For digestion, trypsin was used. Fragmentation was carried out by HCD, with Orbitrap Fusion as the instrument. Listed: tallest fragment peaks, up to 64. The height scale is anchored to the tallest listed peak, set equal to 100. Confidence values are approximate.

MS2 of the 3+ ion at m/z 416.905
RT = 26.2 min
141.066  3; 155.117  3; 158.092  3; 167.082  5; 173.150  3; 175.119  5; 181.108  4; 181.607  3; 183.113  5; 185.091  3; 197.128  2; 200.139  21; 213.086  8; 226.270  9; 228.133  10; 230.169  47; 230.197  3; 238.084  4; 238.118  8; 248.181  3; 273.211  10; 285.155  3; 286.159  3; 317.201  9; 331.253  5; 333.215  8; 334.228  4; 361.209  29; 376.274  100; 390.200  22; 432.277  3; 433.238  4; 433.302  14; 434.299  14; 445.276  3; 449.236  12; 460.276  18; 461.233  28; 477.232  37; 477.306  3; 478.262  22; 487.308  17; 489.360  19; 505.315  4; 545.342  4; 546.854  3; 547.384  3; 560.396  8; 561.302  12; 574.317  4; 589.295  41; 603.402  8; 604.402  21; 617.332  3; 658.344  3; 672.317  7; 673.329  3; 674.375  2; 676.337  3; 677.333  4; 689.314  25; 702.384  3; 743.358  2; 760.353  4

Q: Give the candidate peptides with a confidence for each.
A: (+229.16)-SC(+57.02)PDAIK(+229.16) (prob. 0.95)

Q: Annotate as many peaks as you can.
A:
- 376.274: y1
- 230.169: intact tag
- 477.232: b2
- 689.314: b4
- 489.360: y2
- 449.236: a2
- 317.201: b1
- 560.396: y3
- 760.353: b5

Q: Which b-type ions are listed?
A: b1, b2, b4 and b5.

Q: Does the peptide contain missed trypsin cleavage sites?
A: No site was missed.

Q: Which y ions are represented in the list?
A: y1, y2 and y3.

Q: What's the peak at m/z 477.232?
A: m/z 477.232: b2, the first 2 residues (SC), charge 1+.